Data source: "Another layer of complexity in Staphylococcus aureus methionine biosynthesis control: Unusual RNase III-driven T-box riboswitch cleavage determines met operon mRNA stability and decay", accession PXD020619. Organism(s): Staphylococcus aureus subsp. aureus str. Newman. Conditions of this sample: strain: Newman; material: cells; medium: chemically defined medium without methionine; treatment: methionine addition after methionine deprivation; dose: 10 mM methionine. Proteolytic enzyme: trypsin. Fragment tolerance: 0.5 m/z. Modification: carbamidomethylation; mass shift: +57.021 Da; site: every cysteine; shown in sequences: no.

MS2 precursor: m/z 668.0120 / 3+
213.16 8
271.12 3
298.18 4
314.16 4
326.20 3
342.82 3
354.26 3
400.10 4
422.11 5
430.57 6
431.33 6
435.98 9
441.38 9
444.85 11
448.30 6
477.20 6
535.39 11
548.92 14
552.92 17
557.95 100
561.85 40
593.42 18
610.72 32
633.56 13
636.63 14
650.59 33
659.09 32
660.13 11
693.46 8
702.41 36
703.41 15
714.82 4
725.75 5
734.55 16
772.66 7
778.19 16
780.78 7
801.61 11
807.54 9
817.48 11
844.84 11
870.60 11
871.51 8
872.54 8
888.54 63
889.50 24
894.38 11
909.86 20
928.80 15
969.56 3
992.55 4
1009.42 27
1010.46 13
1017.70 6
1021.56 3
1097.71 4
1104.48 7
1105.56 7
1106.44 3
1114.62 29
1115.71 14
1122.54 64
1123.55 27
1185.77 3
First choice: YKGVSPANAPESVQDAAAVK - high
PTMs: none
Formula: C87H140N24O30
Calculated monoisotopic mass: 2001.0167 Da
Matched intensity: 44%
Order taken from the database: Y1-V4, P6-A7, A9-P10, E11-S12, A16-V19
Peak annotations: y11(2+) or b11(2+) 557.95, y9 or b9 888.54, y7 702.41, y13(2+) 650.59, y11 or b11 1114.62, y12(2+) 593.42, y16(2+) 778.19, y15(2+) 734.55, b19(2+) 928.80, b11-H2O(2+) or y11-H2O(2+) 548.92, y8 801.61, b9(2+) or y9(2+) 444.85, b8 817.48, b5 535.39, y5-H2O 441.38, b15(2+) 772.66, b4 448.30, y10 1017.70, b14(2+) 714.82, y12 1185.77